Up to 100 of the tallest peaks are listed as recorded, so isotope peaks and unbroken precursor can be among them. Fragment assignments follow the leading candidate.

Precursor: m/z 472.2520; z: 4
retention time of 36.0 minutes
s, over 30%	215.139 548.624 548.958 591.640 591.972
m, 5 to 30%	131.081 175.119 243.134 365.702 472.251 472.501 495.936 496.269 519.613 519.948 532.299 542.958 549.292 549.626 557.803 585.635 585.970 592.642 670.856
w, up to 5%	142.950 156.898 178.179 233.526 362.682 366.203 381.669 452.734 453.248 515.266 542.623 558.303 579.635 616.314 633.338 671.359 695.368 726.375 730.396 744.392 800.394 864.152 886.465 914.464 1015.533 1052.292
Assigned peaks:
m/z 175.119: y1+
m/z 532.299: y5+
m/z 633.338: y6+
m/z 730.396: y7+
m/z 365.702: y7++
m/z 452.734: y9++
m/z 557.803: y11++
m/z 453.248: y13+++
m/z 495.936: y14+++
m/z 519.613: y15+++
m/z 548.624: y16+++
m/z 591.640: y17+++
m/z 243.134: b2+
m/z 515.266: y5-NH3+
m/z 616.314: y6-NH3+
m/z 800.394: y8-NH3+
m/z 670.856: y13-NH3++
m/z 215.139: a2+
m/z 472.251: precursor++++
m/z 366.203: y7++ M+1
m/z 472.501: precursor++++ M+1
m/z 496.269: y14+++ M+1
m/z 519.948: y15+++ M+1
m/z 548.958: y16+++ M+1
m/z 549.292: y16+++ M+2
m/z 549.626: y16+++ M+3
m/z 558.303: y11++ M+1
m/z 591.972: y17+++ M+1
m/z 671.359: y13-NH3++ M+1
Plausible peptides:
* LESAQSRPISSPTGSGRR (confidence 99%)
Modified residues: none
Precursor error: +1.2 ppm
Explained intensity: 80%
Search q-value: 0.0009
From protein: Small ribosomal subunit protein uS5 C-terminal domain-containing protein (C3747_40g133, A0A2V2V3D5)
Protein positions: 376-393
Protein's organism: Trypanosoma cruzi
Observed mass: 1884.979 Da

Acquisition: Organisms in this study: Leishmania tarentolae and Trypanosoma cruzi cruzi. The enzyme used for digestion was trypsin. For these measurements the instrument was Q Exactive.